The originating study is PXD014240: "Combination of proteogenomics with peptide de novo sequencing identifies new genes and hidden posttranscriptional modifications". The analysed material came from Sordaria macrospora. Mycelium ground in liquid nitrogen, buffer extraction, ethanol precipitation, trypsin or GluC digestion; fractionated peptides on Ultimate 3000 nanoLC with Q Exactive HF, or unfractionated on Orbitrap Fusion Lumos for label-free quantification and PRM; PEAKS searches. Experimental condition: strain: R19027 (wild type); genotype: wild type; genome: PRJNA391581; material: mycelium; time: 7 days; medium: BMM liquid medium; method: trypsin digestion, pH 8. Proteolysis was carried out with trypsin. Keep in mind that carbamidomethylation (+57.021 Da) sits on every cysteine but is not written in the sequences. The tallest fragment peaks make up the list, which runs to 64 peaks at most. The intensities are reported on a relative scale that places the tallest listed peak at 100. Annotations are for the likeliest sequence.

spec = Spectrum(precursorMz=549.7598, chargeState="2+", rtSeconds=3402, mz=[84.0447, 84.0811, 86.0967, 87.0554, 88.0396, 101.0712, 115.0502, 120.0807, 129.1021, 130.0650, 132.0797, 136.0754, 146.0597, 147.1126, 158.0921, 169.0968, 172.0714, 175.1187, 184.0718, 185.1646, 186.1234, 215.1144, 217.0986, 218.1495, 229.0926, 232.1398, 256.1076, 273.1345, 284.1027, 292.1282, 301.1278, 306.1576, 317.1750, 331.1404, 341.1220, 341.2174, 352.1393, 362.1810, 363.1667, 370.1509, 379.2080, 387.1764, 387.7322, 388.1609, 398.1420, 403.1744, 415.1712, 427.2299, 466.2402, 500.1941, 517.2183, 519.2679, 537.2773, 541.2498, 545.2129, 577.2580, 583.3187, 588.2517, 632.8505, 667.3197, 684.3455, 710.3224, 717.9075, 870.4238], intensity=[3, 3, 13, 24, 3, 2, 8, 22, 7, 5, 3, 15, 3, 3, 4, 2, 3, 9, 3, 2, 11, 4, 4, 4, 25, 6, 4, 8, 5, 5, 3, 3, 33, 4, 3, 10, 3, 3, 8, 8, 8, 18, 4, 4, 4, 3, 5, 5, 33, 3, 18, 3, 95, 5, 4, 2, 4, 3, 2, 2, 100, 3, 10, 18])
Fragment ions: 87.0554: a2; 115.0502: b2; 120.0807: Imm-F; 158.0921: y1-NH3; 172.0714: int(GN); 175.1187: y1; 215.1144: y2-NH3; 229.0926: b3; 232.1398: y2; 273.1345: int(NW-CO); 292.1282: int(SFG); 301.1278: int(NW); 362.1810: y3-NH3; 363.1667: int(ASFG); 379.2080: y3; 387.1764: a4; 398.1420: b4-NH3; 415.1712: b4; 466.2402: y4; 519.2679: y5-H2O; 537.2773: y5; 541.2498: prec-NH3(2+); 545.2129: b5-NH3; 667.3197: y6-NH3; 684.3455: y6; 870.4238: y7
Best match: GGNWFASFGR
Assignment confidence: 0.99
Elemental formula: C51H67N15O13
Theoretical neutral mass: 1097.5043 Da
Mass error: +0.7 ppm
Intensity explained: 66%
Protein: NADH dehydrogenase [ubiquinone] flavoprotein 1, mitochondrial (SMACR_07117, A0A8S8ZWM4)
Residues: 270-279
Order taken from the database: none